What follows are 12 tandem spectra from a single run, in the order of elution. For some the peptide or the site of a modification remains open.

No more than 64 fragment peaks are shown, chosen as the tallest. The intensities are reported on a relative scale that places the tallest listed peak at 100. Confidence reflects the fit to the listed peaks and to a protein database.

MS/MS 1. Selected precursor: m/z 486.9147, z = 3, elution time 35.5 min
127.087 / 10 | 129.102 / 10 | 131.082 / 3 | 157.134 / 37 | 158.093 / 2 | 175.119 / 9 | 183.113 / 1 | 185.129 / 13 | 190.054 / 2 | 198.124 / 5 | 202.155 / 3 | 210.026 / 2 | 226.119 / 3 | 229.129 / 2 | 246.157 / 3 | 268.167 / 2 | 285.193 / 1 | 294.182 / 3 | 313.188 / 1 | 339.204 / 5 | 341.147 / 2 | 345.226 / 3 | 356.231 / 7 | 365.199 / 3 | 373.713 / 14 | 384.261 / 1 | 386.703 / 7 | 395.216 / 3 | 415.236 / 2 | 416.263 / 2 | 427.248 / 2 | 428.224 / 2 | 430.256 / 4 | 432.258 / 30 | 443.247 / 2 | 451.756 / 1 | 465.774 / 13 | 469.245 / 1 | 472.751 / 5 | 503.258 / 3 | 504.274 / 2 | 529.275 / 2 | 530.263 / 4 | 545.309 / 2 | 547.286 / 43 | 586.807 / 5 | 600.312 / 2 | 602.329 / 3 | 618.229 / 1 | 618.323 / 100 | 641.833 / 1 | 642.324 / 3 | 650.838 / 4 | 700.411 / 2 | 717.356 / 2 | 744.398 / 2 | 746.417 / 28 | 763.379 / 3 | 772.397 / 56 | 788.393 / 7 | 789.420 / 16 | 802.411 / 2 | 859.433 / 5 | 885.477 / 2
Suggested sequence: SAQIDDREQQLR - 90%
Peak labels: 131.082 (a2), 158.093 (y1-17), 175.119 (y1), 415.236 (y6^2), 416.263 (y3), 472.751 (y7^2), 530.263 (y8^2), 586.807 (y9^2), 641.833 (y10-18^2), 642.324 (y10-17^2), 650.838 (y10^2)

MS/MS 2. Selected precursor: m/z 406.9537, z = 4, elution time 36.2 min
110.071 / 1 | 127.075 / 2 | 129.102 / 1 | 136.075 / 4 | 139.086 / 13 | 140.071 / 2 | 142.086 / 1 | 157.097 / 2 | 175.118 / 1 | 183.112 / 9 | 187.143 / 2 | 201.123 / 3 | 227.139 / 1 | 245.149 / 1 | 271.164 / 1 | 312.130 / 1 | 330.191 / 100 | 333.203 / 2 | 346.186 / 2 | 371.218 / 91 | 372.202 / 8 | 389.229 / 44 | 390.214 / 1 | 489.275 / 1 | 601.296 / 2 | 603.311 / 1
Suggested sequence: TLRDDPADAEVASHK - 60%
Peak labels: 110.071 (Imm-H), 129.102 (y1-18), 187.143 (a2), 601.296 (b5)

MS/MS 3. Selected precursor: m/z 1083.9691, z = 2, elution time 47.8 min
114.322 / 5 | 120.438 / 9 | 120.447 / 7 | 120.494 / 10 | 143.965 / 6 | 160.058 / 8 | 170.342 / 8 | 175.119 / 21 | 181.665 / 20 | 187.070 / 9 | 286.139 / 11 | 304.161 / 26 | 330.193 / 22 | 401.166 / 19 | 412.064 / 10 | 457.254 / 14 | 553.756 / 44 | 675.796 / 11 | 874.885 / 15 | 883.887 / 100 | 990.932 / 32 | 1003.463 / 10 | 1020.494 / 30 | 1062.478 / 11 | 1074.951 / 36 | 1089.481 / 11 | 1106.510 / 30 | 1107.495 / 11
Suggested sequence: GEVDLSSEEDTSEAEREER - 90%
Peak labels: 175.119 (y1), 187.070 (b2), 286.139 (b3), 304.161 (y2), 401.166 (b4), 553.756 (y9^2), 675.796 (y11^2), 874.885 (y15-18^2), 883.887 (y15^2), 990.932 (y17^2), 1074.951 (p-18^2), 1089.481 (y9-17), 1106.510 (y9)

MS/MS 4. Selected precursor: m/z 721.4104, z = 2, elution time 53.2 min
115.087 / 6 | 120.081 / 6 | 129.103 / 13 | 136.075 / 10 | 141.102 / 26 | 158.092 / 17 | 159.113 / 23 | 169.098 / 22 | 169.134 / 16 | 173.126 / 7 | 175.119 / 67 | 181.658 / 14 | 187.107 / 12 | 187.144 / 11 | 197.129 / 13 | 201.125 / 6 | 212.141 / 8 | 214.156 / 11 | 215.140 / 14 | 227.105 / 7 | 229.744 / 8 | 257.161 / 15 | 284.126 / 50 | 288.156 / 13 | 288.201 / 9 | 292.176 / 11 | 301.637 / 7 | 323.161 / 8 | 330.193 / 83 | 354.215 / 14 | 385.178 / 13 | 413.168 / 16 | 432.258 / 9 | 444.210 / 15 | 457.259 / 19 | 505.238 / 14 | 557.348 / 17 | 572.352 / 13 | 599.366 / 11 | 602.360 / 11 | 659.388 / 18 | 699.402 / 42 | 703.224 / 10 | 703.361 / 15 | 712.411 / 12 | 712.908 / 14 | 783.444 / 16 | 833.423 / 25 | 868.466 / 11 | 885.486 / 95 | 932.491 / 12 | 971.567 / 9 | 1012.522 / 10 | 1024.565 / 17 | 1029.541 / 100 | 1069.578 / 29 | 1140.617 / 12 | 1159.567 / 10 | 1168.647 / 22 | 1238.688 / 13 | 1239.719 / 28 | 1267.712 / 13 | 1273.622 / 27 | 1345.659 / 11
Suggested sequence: SVTLRPEGTAGVVR - 99%
Peak labels: 158.092 (y1-17), 159.113 (a2), 169.098 (b2-18), 175.119 (y1), 187.107 (b2), 187.144 (int TL-28), 197.129 (int TL-18), 201.125 (int VT), 215.140 (int TL), 227.105 (int PE), 257.161 (y2-17), 284.126 (int PEG), 288.156 (b3), 330.193 (y7^2), 385.178 (int PEGT), 557.348 (b5), 602.360 (y6), 659.388 (y7), 712.411 (p-18^2), 712.908 (p-17^2), 783.444 (b7), 868.466 (y9-17), 885.486 (y9), 1024.565 (y10-17), 1069.578 (b11), 1168.647 (b12), 1238.688 (y12-17), 1239.719 (a13), 1267.712 (b13)

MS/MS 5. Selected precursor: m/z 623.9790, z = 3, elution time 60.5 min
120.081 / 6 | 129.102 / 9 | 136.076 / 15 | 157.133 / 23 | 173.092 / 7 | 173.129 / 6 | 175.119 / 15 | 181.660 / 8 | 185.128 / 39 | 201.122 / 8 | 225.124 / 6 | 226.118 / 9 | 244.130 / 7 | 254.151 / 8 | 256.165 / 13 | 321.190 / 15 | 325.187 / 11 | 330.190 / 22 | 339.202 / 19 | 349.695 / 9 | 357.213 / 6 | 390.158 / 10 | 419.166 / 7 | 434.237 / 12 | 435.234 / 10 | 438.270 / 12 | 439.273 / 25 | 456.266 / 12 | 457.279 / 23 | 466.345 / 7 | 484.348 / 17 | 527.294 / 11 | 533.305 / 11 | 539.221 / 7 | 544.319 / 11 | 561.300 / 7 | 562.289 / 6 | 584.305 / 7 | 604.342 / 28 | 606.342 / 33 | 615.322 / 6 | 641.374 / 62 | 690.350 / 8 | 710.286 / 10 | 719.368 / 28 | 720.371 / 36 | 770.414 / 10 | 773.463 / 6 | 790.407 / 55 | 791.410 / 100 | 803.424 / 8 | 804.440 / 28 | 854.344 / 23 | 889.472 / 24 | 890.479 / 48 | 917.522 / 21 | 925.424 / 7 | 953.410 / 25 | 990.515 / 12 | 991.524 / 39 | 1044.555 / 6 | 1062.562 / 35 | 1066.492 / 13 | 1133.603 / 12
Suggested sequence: HQDSAGNSGVIYPGLAQR - 90%
Peak labels: 136.076 (Imm-Y), 175.119 (y1), 226.118 (int SGV-18), 244.130 (int SGV), 321.190 (y6^2), 339.202 (int PGLA), 390.158 (b8-18^2), 527.294 (y5-17), 539.221 (b5), 544.319 (y5), 641.374 (y6), 710.286 (b7), 804.440 (y7), 854.344 (b9), 917.522 (y8), 953.410 (b10), 1066.492 (b11)
Another precursor seems to contribute: LAATVADAVSTAR, 2+, precursor 623.34. Ions: 185.128 (b2), 256.165 (b3), 357.213 (b4), 434.237 (y4), 533.305 (y5), 604.342 (y6), 719.368 (y7), 790.407 (y8), 889.472 (y9)

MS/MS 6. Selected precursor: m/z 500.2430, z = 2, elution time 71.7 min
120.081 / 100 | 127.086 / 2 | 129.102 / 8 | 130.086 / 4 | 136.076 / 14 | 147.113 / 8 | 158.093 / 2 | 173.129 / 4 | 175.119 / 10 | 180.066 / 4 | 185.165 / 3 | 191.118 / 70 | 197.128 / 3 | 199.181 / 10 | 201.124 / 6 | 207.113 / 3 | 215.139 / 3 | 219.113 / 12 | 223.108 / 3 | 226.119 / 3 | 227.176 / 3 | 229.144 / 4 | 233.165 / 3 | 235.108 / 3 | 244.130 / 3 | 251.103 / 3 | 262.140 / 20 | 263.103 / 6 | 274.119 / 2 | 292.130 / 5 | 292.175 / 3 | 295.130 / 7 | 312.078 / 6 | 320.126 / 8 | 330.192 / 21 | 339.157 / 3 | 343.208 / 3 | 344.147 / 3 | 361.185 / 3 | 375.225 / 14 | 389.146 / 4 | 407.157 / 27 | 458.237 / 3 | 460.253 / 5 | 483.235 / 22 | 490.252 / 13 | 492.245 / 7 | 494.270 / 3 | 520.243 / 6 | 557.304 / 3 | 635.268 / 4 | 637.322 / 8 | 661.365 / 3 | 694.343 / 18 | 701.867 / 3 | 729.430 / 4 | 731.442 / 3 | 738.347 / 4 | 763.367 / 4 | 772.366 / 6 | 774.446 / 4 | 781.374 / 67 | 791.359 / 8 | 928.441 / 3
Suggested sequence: AFSGFDIDK - 99%
Peak labels: 120.081 (Imm-F), 129.102 (y1-18), 130.086 (y1-17), 147.113 (y1), 191.118 (a2), 207.113 (int FS-28), 219.113 (b2), 235.108 (int FS), 244.130 (y2-18), 262.140 (y2), 263.103 (int FD), 274.119 (int FSG-18), 292.130 (int FSG), 320.126 (int GFD), 344.147 (int DID), 375.225 (y3), 407.157 (int SGFD), 490.252 (y4), 637.322 (y5), 694.343 (y6), 738.347 (b7), 763.367 (y7-18), 781.374 (y7), 928.441 (y8)

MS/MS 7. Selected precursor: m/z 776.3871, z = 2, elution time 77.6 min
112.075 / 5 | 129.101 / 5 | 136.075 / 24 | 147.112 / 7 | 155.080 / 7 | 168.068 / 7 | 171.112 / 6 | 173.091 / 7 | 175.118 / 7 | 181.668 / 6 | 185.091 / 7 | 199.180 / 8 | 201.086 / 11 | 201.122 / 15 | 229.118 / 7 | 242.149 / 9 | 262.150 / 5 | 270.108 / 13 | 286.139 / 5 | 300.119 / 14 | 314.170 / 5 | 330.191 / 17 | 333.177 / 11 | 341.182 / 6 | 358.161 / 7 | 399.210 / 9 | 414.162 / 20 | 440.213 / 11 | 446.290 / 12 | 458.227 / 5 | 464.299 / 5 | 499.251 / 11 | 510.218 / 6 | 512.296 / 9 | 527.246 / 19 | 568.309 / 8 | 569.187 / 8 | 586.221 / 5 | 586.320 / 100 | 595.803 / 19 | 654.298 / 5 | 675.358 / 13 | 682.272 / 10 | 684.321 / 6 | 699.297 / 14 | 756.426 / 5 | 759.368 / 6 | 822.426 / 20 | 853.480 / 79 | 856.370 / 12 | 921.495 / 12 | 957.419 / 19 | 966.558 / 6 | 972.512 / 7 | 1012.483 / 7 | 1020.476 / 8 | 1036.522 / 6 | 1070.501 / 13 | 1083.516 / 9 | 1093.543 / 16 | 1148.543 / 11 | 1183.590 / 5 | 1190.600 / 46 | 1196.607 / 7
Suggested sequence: GDPSDNLPGIPGVGEK - 90%
Peak labels: 129.101 (y1-18), 147.112 (y1), 270.108 (b3), 286.139 (int VGE), 300.119 (int DPS), 333.177 (y3), 414.162 (int PSDN), 440.213 (int DNLP), 527.246 (int PSDNL), 568.309 (y6-18), 569.187 (b6-17), 586.221 (b6), 586.320 (y6), 682.272 (b7-17), 699.297 (b7), 756.426 (y8), 853.480 (y9), 966.558 (y10)

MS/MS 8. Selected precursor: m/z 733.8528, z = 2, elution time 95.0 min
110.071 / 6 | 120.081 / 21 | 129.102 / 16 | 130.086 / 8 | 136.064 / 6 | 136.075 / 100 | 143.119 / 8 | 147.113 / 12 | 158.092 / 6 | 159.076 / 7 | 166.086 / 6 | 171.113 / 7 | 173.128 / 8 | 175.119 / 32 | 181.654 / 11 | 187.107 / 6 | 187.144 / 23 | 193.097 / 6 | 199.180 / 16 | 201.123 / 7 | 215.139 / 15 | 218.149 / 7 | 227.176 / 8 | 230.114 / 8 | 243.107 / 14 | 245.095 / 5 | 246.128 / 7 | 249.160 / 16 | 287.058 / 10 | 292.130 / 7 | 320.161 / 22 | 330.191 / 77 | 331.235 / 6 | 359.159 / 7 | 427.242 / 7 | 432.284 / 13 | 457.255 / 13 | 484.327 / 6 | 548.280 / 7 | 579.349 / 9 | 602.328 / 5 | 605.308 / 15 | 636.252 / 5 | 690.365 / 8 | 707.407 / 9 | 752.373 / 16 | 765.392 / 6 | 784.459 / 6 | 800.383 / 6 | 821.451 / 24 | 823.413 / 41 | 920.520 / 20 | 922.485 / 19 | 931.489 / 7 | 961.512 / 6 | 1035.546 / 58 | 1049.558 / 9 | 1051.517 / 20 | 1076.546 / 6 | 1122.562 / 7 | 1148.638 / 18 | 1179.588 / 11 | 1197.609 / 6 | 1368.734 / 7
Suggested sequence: ADTGAEVAFGELMR - 99%
Peak labels: 120.081 (Imm-F), 158.092 (y1-17), 159.076 (a2), 175.119 (y1), 230.114 (int TGA), 359.159 (int TGAE), 548.280 (y4), 605.308 (y5), 752.373 (y6), 823.413 (y7), 922.485 (y8), 1051.517 (y9), 1122.562 (y10), 1179.588 (y11)

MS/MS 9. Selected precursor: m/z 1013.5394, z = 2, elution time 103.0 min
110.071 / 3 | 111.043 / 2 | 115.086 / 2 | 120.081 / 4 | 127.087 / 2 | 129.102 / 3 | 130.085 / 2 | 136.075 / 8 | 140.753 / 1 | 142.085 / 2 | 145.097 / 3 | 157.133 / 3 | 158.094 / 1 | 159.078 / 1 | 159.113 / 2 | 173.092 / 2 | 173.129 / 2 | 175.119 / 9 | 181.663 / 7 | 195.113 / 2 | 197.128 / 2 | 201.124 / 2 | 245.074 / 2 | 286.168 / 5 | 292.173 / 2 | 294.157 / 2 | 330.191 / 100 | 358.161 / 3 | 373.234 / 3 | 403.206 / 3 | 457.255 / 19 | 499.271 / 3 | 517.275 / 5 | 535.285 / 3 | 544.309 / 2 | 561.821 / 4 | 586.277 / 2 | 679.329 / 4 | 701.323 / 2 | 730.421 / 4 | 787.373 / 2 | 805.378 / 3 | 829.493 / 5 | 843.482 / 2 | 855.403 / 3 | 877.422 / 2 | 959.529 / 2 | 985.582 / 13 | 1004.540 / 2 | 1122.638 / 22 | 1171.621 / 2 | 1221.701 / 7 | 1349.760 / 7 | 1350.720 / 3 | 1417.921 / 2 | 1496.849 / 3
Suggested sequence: TALDEFGAVHGVVSNAGILR - 90%
Peak labels: 110.071 (Imm-H), 120.081 (Imm-F), 145.097 (a2), 158.094 (y1-17), 173.092 (b2), 175.119 (y1), 294.157 (int VHG), 358.161 (int LDE), 561.821 (y11^2), 730.421 (y7), 787.373 (b8-18), 805.378 (b8), 829.493 (y8), 985.582 (y10), 1004.540 (p-18^2), 1122.638 (y11), 1221.701 (y12), 1349.760 (y14), 1496.849 (y15)

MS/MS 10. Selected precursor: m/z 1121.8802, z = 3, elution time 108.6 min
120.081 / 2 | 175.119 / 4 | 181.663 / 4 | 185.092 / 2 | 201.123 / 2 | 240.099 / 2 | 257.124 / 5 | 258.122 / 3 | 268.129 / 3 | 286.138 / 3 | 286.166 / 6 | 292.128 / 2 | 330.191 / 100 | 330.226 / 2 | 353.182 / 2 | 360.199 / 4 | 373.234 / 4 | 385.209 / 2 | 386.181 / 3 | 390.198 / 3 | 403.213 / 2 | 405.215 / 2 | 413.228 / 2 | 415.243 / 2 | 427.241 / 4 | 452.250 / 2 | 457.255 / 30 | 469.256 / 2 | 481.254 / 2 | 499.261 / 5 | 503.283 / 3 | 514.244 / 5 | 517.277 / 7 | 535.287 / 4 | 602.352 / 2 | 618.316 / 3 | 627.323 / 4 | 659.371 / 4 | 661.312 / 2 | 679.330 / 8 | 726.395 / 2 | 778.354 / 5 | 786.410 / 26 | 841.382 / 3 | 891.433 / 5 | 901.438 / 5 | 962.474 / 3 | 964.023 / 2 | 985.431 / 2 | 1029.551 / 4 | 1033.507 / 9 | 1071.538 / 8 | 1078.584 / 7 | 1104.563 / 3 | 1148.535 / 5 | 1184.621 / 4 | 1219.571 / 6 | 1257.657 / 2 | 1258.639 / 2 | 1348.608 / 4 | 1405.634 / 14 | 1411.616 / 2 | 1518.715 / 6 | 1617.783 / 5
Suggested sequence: TTTVEMC[+57.0215]EGFVRPDAGSIEVLGLDPITDNAR - 90%
Peak labels: 120.081 (Imm-F), 175.119 (y1), 185.092 (b2-18), 286.138 (b3-18), 360.199 (y3), 385.209 (b4-18), 403.213 (b4), 514.244 (b5-18), 786.410 (y7), 901.438 (y8), 1071.538 (y10), 1104.563 (y21^2), 1184.621 (y11), 1411.616 (b12)
Another precursor seems to contribute: AWQQIVLGEADAAIC[+57.0215]GGVETR, 2+, precursor 1122.56. Ions: 258.122 (b2), 386.181 (b3), 618.316 (y6), 627.323 (b5), 726.395 (b6), 891.433 (y8), 962.474 (y9), 1033.507 (y10), 1148.535 (y11), 1219.571 (y12), 1348.608 (y13), 1405.634 (y14), 1518.715 (y15), 1617.783 (y16)

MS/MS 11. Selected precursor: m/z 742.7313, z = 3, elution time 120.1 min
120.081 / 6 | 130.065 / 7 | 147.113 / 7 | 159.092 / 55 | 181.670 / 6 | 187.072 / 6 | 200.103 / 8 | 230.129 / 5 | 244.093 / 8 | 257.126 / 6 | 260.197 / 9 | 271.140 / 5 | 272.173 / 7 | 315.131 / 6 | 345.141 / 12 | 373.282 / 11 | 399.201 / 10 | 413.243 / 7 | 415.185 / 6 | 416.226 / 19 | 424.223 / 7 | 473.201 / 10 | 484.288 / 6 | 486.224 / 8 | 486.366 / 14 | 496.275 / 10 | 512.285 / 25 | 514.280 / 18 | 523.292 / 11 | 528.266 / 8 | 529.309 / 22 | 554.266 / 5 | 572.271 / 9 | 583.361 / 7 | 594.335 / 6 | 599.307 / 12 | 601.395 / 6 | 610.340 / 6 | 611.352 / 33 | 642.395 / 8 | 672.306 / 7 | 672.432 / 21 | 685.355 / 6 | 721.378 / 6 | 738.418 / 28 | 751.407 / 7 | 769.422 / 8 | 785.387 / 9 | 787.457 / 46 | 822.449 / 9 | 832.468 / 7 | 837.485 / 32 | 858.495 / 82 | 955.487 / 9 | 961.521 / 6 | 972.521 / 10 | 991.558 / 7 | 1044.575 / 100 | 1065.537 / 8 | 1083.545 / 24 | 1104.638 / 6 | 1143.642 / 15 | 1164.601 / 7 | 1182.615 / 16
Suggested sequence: AAGAQLVGTADQVWADADLLLK - 99%
Peak labels: 147.113 (y1), 159.092 (Imm-W), 187.072 (int AD), 200.103 (b3), 244.093 (int DQ), 257.126 (int GAQ), 260.197 (y2), 271.140 (b4), 315.131 (int ADQ), 345.141 (int GTAD), 373.282 (y3), 399.201 (b5), 413.243 (int ADLL), 415.185 (int DADL), 484.288 (a6), 486.366 (y4), 512.285 (b6), 514.280 (y9-17^2), 583.361 (a7), 601.395 (y5), 611.352 (b7), 672.432 (y6), 685.355 (y12-17^2), 751.407 (b9-18), 769.422 (b9), 787.457 (y7), 822.449 (b10-18), 858.495 (y8), 955.487 (b11), 1044.575 (y9), 1065.537 (b12-18), 1083.545 (b12), 1143.642 (y10), 1164.601 (b13-18), 1182.615 (b13)

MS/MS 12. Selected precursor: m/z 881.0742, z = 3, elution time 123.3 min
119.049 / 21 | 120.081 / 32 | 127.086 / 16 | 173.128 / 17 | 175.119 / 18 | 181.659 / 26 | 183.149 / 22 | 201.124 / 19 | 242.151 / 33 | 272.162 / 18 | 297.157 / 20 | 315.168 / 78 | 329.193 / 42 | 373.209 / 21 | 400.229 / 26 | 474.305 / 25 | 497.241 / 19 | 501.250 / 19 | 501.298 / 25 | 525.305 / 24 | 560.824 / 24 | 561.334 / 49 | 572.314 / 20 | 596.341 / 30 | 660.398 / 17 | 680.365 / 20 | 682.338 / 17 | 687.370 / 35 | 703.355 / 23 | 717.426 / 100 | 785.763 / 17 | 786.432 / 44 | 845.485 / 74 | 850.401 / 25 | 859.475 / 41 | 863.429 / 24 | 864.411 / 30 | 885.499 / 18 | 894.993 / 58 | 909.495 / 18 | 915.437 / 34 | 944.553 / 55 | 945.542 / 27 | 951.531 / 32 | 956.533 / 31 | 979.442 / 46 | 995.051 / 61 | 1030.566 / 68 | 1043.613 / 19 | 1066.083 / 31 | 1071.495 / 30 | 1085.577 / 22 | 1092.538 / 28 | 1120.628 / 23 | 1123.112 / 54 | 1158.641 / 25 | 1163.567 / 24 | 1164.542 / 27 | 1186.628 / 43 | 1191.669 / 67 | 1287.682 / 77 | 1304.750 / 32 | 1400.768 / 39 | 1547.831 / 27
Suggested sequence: NSLWPATFGLAC[+57.0215]C[+57.0215]AIEM[+15.9949]MATAGPR - 85%; NSLWPATFGLAC[+57.0215]C[+57.0215]AIEMM[+15.9949]ATAGPR - 5%
Peak labels under the best match: 120.081 (Imm-F), 175.119 (y1), 297.157 (b3-18), 315.168 (b3), 329.193 (y3), 400.229 (y4), 501.250 (b4), 572.314 (y6), 703.355 (y7), 850.401 (y8), 915.437 (y9-64), 979.442 (y9), 1092.538 (y10), 1163.567 (y11)

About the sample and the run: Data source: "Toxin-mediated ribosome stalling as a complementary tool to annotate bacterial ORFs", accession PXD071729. The origin of the sample is Mycobacterium tuberculosis H37Rv. Digestion enzyme: trypsin. Instrument for these spectra: Orbitrap Eclipse.